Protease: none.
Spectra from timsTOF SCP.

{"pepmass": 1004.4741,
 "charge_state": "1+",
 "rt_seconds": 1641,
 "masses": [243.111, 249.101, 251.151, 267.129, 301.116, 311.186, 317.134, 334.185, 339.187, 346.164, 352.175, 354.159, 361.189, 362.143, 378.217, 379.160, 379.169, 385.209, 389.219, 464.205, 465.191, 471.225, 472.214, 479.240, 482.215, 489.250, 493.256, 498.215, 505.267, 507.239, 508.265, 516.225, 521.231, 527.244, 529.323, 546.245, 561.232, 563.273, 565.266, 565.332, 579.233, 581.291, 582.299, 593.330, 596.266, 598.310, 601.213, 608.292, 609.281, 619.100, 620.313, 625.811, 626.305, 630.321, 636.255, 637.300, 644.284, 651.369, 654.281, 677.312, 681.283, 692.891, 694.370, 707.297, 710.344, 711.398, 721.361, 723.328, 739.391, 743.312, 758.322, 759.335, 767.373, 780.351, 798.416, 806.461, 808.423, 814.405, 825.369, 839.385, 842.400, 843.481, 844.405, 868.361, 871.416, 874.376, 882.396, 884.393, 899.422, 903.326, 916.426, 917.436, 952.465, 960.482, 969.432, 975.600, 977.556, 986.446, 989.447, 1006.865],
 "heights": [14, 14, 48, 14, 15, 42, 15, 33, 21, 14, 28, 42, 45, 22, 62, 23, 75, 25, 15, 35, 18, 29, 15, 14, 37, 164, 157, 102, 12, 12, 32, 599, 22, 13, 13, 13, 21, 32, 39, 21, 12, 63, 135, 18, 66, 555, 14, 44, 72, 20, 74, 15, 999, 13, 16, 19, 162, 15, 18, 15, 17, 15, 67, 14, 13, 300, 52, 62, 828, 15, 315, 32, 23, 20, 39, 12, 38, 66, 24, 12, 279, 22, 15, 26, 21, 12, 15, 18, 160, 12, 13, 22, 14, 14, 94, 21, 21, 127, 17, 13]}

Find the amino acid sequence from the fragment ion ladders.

The precursor's neutral mass is 1003.467 Da, given m/z 1004.4741 and charge 1+.

From the C-terminus, the y series, with water plus one proton (19.018) as its origin:
y(n) 379.169: +360.151 = a stretch that the mass alone does not identify
y(n) 516.225: +137.056 = H
y(n) 644.284: +128.059 = Q
y(n) 758.322: +114.038 = N
From the final y ion to the whole peptide (MH+): 246.15 = possibly F + V

Reading the b ions from the N-terminus, with a proton (1.007) as the start:
b(n) 361.189: +360.182 = a stretch that the mass alone does not identify
b(n) 489.250: +128.061 = Q
b(n) 626.305: +137.055 = H
b(n) 739.391: +113.086 = L/I
b(n) 842.400: +103.009 = C
b(n) 899.422: +57.022 = G
Final b -> MH+ less water: 87.04 = S

Combined: <246.15>NQHLCGS. These steps give only the mass of each gap. Read L as L or I.

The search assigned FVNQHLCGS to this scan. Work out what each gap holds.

FV accounts for the 246.15 gap (calc. 246.137).
Its calculated mass is 1003.455 Da, and the precursor gives 1003.467.

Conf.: secure, 99%
Peak labels:
m/z 626.305: b(5)
m/z 739.391: b(6)
m/z 516.225: y(5)
m/z 598.310: a(5)
m/z 758.322: y(7)
m/z 711.398: a(6)
m/z 842.400: b(7)
m/z 489.250: b(4)
m/z 644.284: y(6)
m/z 899.422: b(8)
m/z 493.256: NQHL internal
m/z 986.446: precursor-H2O
m/z 498.215: y(5)-H2O
m/z 379.169: y(4)
m/z 609.281: b(5)-NH3
m/z 814.405: a(7)
m/z 251.151: HL internal
m/z 361.189: b(3)
m/z 608.292: b(5)-H2O
m/z 354.159: HLC internal
m/z 482.215: QHLC internal
m/z 759.335: y(7) 13C
m/z 825.369: b(7)-NH3
m/z 871.416: a(8)
m/z 882.396: b(8)-NH3
m/z 243.111: NQ internal
m/z 479.240: VNQH internal
m/z 839.385: y(8)-H2O